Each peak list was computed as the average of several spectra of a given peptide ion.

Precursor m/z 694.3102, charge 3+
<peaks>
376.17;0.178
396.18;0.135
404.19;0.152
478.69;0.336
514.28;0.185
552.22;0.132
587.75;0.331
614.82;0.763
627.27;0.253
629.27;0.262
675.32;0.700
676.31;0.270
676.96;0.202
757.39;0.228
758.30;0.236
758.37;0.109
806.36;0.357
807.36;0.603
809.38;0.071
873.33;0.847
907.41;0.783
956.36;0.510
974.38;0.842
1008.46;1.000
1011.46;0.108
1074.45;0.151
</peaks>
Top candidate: PAGTGADGMDTVTTMDAINDK, 0.90
Molecular formula: C83H137N23O35S2
Bond coverage: 9 of 20
Residues whose order the peaks leave open: P1-G8, D16-I18, N19-K21
Peak identities: 376.17: y3 | 675.32: y6 | 806.36: y7 | 907.41: y8 | 1008.46: y9 | 627.27: b8 | 758.30: b9 | 873.33: b10 | 974.38: b11 | 552.22: b7-18 | 956.36: b11-18

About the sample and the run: Sample species: Zea mays. The fragments were produced by CID.